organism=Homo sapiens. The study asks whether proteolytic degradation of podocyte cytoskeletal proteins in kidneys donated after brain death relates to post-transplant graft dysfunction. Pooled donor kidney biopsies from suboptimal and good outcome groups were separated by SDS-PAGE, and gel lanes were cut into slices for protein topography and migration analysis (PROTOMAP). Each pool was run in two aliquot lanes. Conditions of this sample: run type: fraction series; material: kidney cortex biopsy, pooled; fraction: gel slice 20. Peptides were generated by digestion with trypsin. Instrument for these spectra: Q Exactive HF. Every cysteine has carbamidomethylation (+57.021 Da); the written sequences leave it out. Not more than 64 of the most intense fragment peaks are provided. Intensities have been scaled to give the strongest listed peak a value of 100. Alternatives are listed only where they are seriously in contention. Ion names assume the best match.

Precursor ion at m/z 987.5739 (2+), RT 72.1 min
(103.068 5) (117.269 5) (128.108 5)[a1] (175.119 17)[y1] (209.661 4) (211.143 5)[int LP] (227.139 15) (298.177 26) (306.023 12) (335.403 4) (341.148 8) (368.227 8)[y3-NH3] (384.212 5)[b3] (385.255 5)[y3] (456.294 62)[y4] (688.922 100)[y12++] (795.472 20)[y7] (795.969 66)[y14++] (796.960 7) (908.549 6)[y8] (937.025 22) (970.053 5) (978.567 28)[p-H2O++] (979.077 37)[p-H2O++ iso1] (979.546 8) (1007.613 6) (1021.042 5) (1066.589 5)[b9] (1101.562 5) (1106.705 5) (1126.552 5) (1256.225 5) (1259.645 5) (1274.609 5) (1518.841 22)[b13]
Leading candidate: (ac)-LLDVDNRVVLPIEAPIR
How sure: high
Formula: C89H152N24O26 | Theoretical neutral mass: 1973.1310 Da | Intensity explained: 71% | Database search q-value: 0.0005 | Source protein: Cytochrome c oxidase subunit 2 (MT-CO2, P00403) | Location: 135-151 | Neutral mass: 1973.133 Da